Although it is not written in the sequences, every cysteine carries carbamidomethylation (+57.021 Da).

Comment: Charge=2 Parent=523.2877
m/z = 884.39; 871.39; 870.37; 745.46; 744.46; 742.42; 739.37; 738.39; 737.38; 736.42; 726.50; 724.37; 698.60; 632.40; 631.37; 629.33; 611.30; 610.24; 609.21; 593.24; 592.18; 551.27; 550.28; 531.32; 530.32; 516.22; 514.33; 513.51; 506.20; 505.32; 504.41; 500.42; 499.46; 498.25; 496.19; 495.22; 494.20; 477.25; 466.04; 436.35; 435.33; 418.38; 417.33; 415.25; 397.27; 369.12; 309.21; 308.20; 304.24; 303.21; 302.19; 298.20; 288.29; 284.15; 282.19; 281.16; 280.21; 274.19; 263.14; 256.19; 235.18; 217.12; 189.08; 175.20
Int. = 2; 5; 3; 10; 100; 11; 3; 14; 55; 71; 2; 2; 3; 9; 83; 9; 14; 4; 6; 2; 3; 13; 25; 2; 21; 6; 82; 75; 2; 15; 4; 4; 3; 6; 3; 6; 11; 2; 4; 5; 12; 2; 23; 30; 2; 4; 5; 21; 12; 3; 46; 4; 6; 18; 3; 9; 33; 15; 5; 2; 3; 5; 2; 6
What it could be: {"DWLTLLER": "99%"}
Chemical formula: C48H76N12O14 | Calculated monoisotopic mass: 1044.5604 Da | Bonds covered: 6 of 7 | Measured neutral mass: 1044.561 Da | Order not fixed by the main ion series: D1-W2
Peak labels: y1 at 175.20; y2 at 304.24; y3 at 417.33; y4 at 530.32; y5 at 631.37; y6 at 744.46; b2 at 302.19; b3 at 415.25; b4 at 516.22; b5 at 629.33; b6 at 742.42; b7 at 871.39; y6-H2O at 726.50; b2-H2O at 284.15; b3-H2O at 397.27; b4-H2O at 498.25; b5-H2O at 611.30; b6-H2O at 724.37; a2 at 274.19; precursor-H2O^2+ at 514.33; y3 M+1 at 418.38; y4 M+1 at 531.32; y5 M+1 at 632.40; y6 M+1 at 745.46

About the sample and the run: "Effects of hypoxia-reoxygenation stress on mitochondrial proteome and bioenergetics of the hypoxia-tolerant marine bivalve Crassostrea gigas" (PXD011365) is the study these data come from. The sample analysed here came from Magallana gigas. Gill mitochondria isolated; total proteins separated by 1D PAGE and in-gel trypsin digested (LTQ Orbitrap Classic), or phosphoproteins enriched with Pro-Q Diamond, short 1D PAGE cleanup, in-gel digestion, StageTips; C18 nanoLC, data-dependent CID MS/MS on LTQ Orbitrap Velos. Sample details: material: gill mitochondria; extract: phosphoprotein-enriched mitochondrial proteins. Peptides were produced with trypsin as the protease. The fragment scans are low resolution (about ±0.5 m/z).